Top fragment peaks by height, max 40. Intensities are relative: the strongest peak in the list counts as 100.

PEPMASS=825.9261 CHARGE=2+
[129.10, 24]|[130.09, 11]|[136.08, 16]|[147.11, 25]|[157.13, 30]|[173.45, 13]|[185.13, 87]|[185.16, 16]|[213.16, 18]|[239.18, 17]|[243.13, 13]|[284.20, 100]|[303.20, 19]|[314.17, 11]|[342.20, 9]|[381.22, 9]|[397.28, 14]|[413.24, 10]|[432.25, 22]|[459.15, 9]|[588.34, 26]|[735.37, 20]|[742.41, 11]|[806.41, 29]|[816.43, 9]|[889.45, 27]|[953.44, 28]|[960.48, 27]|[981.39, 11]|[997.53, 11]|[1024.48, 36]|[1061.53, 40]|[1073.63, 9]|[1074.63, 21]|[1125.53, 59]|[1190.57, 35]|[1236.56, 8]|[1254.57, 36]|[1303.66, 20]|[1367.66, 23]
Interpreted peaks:
147.11 → y1 +K
303.20 → y3 +GV
432.25 → y4 +E
588.34 → y6 +GV
735.37 → y7 +M[+15.9949]
806.41 → y8 +A
953.44 → y9 +M[+15.9949]
1024.48 → y10 +A
1125.53 → y11 +T
1254.57 → y12 +E
1367.66 → y13 +L
185.13 → b2 +AL
284.20 → b3 +V
397.28 → b4 +L
129.10 → y1-H2O
130.09 → y1-NH3
742.41 → y8-CH4SO
889.45 → y9-CH4SO
960.48 → y10-CH4SO
1061.53 → y11-CH4SO
1190.57 → y12-CH4SO
1236.56 → y12-H2O
1303.66 → y13-CH4SO
157.13 → a2
185.16 → int(LV-CO)
213.16 → int(LV)
243.13 → int(LE)
342.20 → int(VLE)
ID: ALVLETAM[+15.9949]AM[+15.9949]GVEGVK
Match confidence: 0.99
Modified residues: oxidation on M8 and oxidation on M10 | Chemical formula: C70H123N17O24S2 | Error: +0.5 ppm | Matched intensity: 85% | Organism: Sulfurospirillum multivorans | Neutral mass: 1649.838 Da | Stretches of unproven order: A1-L2, G11-V12, G14-V15

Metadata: The study covers Sulfurospirillum multivorans and Sulfurospirillum cavolei NBRC 109482. Experimental condition: material: cells; extract: crude extract, short SDS gel cleanup. The digesting enzyme was trypsin. Fragmentation by HCD; spectra measured on Orbitrap Fusion.